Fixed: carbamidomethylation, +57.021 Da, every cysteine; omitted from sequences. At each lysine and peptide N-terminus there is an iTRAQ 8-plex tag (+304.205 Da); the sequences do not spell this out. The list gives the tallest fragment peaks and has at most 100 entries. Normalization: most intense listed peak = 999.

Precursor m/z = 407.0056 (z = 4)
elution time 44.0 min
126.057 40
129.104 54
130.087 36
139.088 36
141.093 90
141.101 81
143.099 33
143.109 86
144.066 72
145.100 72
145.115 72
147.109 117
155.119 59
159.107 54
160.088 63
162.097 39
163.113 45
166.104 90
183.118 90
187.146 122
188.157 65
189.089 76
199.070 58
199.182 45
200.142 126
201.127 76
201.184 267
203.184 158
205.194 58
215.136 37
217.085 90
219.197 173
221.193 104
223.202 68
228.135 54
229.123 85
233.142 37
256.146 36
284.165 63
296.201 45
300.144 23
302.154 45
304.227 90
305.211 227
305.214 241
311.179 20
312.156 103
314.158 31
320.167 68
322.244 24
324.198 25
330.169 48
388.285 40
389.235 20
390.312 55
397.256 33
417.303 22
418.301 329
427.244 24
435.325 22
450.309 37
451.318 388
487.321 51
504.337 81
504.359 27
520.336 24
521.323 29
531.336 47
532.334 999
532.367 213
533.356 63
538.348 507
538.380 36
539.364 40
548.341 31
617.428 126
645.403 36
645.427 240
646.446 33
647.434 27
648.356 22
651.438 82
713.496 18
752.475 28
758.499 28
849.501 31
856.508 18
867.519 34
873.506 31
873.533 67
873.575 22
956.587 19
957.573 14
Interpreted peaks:
451.32 y1
538.35 y2
651.44 y3
752.48 y4
867.52 y5
418.30 b1
532.33 b2
645.43 b3
758.50 b4
873.53 b5
520.34 y2-H2O
521.32 y2-NH3
849.50 y5-H2O
856.51 b5-NH3
956.59 b6-H2O
957.57 b6-NH3
504.34 a2
617.43 a3
305.21 tag ion
Sequences that fit:
  LNILDTLSK - 99%
Modified residues: only the fixed ones | Molecular formula: C59[13C]14H129N17[15N]2O21 | Calculated monoisotopic mass: 1624.0021 Da | Error: -5.4 ppm | Intensity explained: 41% | Protein match: 26S proteasome non-ATPase regulatory subunit 2 (Psmd2, Q8VDM4) | Location: 704-712 | Protein's organism: Mus musculus | Measured neutral mass: 1623.993 Da | Residues whose order the peaks leave open: none

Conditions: The sample was taken from Mus musculus. An isogenic pair of normal and Ras-transformed NIH-3T3 mouse fibroblasts was used to test how three chemically different Hsp90 inhibitors (geldanamycin, PU-H71, pochoxime A) change the proteome, and whether transformed cells are more sensitive. Cells were treated at IC25 doses or with DMSO for 24 h, and the eight conditions were multiplexed with iTRAQ 8-plex in three biological experiments, each fractionated before LC-MS/MS. The sample: material: cultured fibroblast cells; time: 24 h treatment; medium: DMEM with 10% fetal bovine serum; mixed in run: normal NIH-3T3 and Ras-transformed NIH-3T3 cells treated with vehicle (DMSO), geldanamycin, PU-H71 or pochoxime A. The peptides result from digestion with trypsin. Tandem mass spectra were obtained on TripleTOF 5600.